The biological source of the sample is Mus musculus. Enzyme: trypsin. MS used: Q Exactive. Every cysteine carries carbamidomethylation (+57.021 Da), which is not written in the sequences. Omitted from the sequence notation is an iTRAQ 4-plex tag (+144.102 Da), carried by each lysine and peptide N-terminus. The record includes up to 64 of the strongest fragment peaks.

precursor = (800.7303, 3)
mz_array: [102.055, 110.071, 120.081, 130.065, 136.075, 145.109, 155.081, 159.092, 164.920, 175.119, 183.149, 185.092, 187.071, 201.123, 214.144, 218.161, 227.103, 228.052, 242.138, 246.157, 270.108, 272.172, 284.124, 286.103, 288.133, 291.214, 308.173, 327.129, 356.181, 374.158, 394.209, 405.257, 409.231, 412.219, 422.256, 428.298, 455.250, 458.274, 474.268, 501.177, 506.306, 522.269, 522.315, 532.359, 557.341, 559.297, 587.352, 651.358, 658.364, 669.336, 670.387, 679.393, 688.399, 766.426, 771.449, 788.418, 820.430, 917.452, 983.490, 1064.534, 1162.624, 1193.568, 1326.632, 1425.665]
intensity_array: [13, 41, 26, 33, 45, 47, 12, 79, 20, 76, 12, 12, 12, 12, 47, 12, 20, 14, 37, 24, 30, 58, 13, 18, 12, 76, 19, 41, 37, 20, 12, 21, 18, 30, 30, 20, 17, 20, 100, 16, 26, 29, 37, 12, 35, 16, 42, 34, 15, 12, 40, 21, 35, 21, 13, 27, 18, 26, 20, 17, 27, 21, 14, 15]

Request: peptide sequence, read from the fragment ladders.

Precursor m/z 800.7303, charge 3+, neutral mass 2399.169 Da.

From the C-terminus, the y series, with water plus one proton (19.018) as its origin:
y1 175.119: +156.101 = R
y2 272.172: +97.053 = P
y3 409.231: +137.059 = H
y4 522.315: +113.084 = L/I
y5 651.358: +129.043 = E
y6 788.418: +137.060 = H
y7 917.452: +129.034 = E
y8 1064.534: +147.082 = F
y9 1193.568: +129.034 = E
y11 1425.665: +232.097 = tentatively M + T, order unknown
Delta (MH+ - last y): 974.51 = unidentified residues

b series, N-terminal residue first, counted from a proton (1.007):
b1 246.157: +245.150 = T with the terminal +144.10
b3 474.268: +228.111 = tentatively D + L/I, or E + V, or M + P, order unknown
b4 587.352: +113.084 = L/I
b5 688.399: +101.047 = T

Given the precursor mass, the b ion at 688.399 and the y ion at 1425.665 break bonds that are 287.12 apart: tentatively T + W, order unknown

Sequence with mass gaps: T[228.111 Da]LT[287.12 Da][232.097 Da]EFEHELHPR. Any L could be I.

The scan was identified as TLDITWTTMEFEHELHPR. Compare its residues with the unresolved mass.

- LD: calculated 228.111, observed 228.111
- WT: calculated 287.127, observed 287.12
- TM: calculated 232.088, observed 232.097
Total: 2399.170 Da calculated, 2399.169 Da from the precursor.

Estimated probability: 99%
Assignments:
y1 175.119
y2 272.172
y3 409.231
y4 522.315
y5 651.358
y6 788.418
y7 917.452
y8 1064.534
y9 1193.568
y11 1425.665
b1 246.157
b3 474.268
b4 587.352
b5 688.399
b5-H2O 670.387
a1 218.161
internal-TW 288.133
E immonium 102.055
H immonium 110.071
F immonium 120.081
W immonium 159.092
tag ion 145.109